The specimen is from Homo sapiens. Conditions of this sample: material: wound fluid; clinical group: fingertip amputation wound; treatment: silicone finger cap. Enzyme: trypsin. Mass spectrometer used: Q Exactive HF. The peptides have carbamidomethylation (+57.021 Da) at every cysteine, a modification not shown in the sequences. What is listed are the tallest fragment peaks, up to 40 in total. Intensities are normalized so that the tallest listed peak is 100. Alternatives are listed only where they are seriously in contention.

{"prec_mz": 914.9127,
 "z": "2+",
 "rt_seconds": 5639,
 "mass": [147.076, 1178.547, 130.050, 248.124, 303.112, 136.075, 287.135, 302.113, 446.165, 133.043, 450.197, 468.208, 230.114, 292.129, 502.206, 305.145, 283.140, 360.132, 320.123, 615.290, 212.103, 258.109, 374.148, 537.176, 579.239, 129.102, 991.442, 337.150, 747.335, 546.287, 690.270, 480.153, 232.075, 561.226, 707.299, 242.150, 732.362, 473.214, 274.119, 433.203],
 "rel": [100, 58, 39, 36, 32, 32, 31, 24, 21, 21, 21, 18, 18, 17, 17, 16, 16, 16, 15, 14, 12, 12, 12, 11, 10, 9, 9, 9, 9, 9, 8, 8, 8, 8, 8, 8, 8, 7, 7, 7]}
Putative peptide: AACAQLNDFLQEYGTQ
Estimated confidence: 99%
Elemental formula: C78H117N21O28S
Precursor mass error: +0.6 ppm
Backbone bonds with an ion: 8 of 15
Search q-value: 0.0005
Observed mass: 1827.811 Da
Peptide ends: one end was not made by the enzyme
Order taken from the database: A1-C3, N7-E12
Ions assigned: y(1) at 147.08, y(2) at 248.12, y(3) at 305.15, y(4) at 468.21, b(3) at 303.11, b(4) at 374.15, b(5) at 502.21, b(6) at 615.29, y(1)-NH3 at 130.05, y(2)-H2O at 230.11, y(3)-H2O at 287.14, y(4)-H2O at 450.20, y(5)-H2O at 579.24, y(6)-H2O at 707.30, internal AC at 232.08, internal QL at 242.15, internal QE at 258.11, internal CAQ at 360.13, internal CAQL at 473.21, Imm-C(cam) at 133.04, Imm-Y at 136.08